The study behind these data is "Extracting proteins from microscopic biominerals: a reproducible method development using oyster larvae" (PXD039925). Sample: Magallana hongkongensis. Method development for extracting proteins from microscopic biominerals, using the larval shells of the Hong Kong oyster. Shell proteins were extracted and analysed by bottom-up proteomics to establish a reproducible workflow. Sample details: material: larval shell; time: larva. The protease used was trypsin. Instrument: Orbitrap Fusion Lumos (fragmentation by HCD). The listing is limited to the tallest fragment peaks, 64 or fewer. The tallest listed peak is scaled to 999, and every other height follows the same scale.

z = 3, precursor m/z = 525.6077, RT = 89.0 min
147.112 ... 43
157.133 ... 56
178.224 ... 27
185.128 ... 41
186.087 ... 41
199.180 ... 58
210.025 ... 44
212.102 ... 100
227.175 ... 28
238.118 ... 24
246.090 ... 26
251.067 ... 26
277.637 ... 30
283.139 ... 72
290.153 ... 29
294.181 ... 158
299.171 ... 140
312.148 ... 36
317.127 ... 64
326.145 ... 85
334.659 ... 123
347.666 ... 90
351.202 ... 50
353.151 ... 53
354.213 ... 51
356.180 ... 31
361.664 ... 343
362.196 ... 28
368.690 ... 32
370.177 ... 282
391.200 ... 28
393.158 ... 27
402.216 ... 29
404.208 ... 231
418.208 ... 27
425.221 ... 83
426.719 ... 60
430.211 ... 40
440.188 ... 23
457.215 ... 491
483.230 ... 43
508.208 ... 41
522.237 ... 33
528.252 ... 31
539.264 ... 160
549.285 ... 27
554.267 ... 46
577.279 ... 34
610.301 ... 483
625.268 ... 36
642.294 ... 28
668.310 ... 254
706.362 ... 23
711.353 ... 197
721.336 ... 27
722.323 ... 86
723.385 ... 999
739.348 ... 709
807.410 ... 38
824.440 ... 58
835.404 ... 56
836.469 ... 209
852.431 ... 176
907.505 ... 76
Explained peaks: 147.112 y1 +K, 294.181 y2 +F, 425.221 y3 +M, 539.264 y4 +N, 610.301 y5 +A, 723.385 y6 +L, 362.196 y6++, 836.469 y7 +I, 907.505 y8 +A, 457.215 b4, 554.267 b5 +P, 277.637 b5++, 668.310 b6 +N, 334.659 b6++, 739.348 b7 +A, 370.177 b7++, 852.431 b8 +I, 426.719 b8++, 522.237 y4-NH3, 706.362 y6-NH3, 440.188 b4-NH3, 326.145 b6-NH3++, 721.336 b7-H2O, 722.323 b7-NH3, 361.664 b7-NH3++, 835.404 b8-NH3, 418.208 b8-NH3++, 711.353 a7, 824.440 a8, 157.133 int(AI-CO), 185.128 int(AI), 186.087 int(NA), 199.180 int(IL-CO), 212.102 int(PN), 227.175 int(IL), 246.090 int(NM), 283.139 int(PNA), 299.171 int(NAI), 317.127 int(ANM), 393.158 int(NMF), 430.211 int(LANM)
Putative peptide: GRQDPNAILANMFK
Estimated probability: 99%
Elemental formula: C68H111N21O20S
Calculated mass: 1573.8035 Da
Precursor error: -1.4 ppm
Intensity explained: 85%
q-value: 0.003
Peptide ends: one end was not made by the enzyme